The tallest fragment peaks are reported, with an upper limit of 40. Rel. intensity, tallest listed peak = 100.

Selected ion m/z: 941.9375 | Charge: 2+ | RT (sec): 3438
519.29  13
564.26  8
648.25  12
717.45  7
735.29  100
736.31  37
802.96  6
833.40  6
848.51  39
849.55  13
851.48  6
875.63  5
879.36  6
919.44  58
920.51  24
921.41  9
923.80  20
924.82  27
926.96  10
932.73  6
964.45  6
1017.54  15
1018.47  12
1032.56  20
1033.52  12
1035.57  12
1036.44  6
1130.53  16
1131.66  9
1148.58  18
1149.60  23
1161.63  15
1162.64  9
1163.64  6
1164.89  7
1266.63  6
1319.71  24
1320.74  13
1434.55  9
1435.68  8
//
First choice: YDGLDGTELAISESQER
P(correct): 99%
Competing matches: -
PTMs: none; Calculated monoisotopic mass: 1881.8592 Da; Precursor error: +0.7 ppm; Explained intensity: 78%; Backbone bonds with an ion: 9 of 16
Labelled peaks: {"519.29": "y4", "564.26": "b5", "648.25": "y5", "717.45": "y6-18", "735.29": "y6", "736.31": "y6+i", "802.96": "y15(2+)", "833.40": "b8-18", "848.51": "y7", "849.55": "y7+i", "919.44": "y8", "920.51": "y8+i", "964.45": "b9", "1017.54": "b10-18", "1018.47": "b10-18+i", "1032.56": "y9", "1033.52": "y9+i", "1035.57": "b10", "1036.44": "b10+i", "1130.53": "b11-18", "1131.66": "b11-18+i", "1148.58": "b11", "1161.63": "y10", "1162.64": "y10+i", "1319.71": "y12", "1320.74": "y12+i"}

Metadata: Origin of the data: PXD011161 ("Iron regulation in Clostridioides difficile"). The biological material was derived from Clostridioides difficile 050-P50-2011. Conditions of this sample: material: cells (cytoplasmic proteome); genotype: wild type; treatment: low iron; dose: 0.2 µM iron; time: exponential growth phase; medium: Clostridium difficile minimal medium (CDMM). For digestion, trypsin was used. The mass spectrometer used was LTQ Orbitrap Elite, with CID as the fragmentation method. MS2 resolution: low (0.5 m/z tolerance).